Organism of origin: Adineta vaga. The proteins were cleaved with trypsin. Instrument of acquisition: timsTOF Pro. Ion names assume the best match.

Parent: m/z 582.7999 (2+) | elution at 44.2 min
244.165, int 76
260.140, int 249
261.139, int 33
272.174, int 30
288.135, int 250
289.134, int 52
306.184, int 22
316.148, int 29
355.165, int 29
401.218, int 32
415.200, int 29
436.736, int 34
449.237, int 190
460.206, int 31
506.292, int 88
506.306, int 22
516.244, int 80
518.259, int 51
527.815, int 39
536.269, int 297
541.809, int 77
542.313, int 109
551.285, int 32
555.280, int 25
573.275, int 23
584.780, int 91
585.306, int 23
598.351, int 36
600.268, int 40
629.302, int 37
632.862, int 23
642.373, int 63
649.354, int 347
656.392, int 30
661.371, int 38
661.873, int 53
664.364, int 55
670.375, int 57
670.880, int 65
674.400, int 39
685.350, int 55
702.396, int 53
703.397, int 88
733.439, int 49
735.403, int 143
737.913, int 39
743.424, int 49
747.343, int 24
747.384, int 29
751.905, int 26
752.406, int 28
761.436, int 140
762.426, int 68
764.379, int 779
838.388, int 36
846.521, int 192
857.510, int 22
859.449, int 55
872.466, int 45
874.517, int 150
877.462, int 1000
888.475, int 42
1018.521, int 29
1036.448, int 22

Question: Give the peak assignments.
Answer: y5 (449.237), y6 +S (536.269), y7 +I (649.354), y8 +D (764.379), y9 +I (877.462), b2 +TW (288.135), b3 +I (401.218), b4 +D (516.244), y6-H2O (518.259), y8-NH3 (747.343), y9-H2O (859.449), a2 (260.140), DIS internal (316.148), WID internal (415.200)

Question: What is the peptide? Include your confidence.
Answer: TWIDISGSSAK [0.99]

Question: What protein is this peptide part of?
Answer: Translocon Sec61/SecY plug domain-containing protein (EDS130_LOCUS25434, A0A814WJ34, Adineta ricciae), residues 375 to 385 (shared; other genes: 4).